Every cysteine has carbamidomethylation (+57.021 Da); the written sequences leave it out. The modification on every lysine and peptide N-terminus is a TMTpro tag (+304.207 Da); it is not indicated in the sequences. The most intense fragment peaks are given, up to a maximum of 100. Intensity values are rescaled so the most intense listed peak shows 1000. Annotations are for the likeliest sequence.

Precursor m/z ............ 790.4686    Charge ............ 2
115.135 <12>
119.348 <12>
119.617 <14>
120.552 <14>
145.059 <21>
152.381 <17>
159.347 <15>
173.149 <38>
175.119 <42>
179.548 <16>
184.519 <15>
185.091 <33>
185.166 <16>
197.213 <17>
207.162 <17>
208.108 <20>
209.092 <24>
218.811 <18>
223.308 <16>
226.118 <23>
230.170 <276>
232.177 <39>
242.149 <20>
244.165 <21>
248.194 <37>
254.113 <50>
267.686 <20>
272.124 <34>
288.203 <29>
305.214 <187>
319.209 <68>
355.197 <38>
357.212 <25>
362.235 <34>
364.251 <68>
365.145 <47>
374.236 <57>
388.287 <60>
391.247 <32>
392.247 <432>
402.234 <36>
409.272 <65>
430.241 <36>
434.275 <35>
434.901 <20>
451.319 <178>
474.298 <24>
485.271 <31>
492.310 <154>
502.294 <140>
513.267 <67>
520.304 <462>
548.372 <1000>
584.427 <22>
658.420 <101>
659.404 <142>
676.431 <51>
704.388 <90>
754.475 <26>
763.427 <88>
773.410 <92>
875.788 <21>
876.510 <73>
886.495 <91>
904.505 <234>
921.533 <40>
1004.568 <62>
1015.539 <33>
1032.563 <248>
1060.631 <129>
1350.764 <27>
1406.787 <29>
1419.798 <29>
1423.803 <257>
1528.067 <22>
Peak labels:
y2: 548.37
b2: 520.30
b1: 392.25
b7: 1032.56
b6: 904.51
tag ion: 305.21
y1: 451.32
a2: 492.31
y3-17: 659.40
b2-18: 502.29
y7: 1060.63
y3-18: 658.42
b5-18: 773.41
b6-18: 886.50
b4: 704.39
a6: 876.51
a1: 364.25
internal-PSSLQ: 513.27
a7: 1004.57
y3: 676.43
internal-PSS-18: 254.11
internal-PSS: 272.12
internal-PS: 185.09
b7-17: 1015.54
internal-QP: 226.12
internal-LQ: 242.15
Proposed sequence: SQPSSLQPK (confidence 99%)
Theoretical neutral mass: 1578.9227 Da
Mass error: -0.0 ppm
Matched intensity: 68%
Backbone bonds with an ion: 6 of 8
Residues whose order the peaks leave open: P3-S4, S5-L6

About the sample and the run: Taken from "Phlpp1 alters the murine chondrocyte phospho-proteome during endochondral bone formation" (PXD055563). The biological material was derived from Mus musculus. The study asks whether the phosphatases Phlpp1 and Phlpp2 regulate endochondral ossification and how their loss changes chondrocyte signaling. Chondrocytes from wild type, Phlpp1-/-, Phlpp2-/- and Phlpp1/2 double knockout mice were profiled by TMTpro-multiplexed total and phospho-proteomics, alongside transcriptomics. The sample: material: chondrocytes; extract: total protein (unenriched); fraction: 07. The proteins had been digested by trypsin. Instrument of acquisition: Orbitrap Fusion Lumos.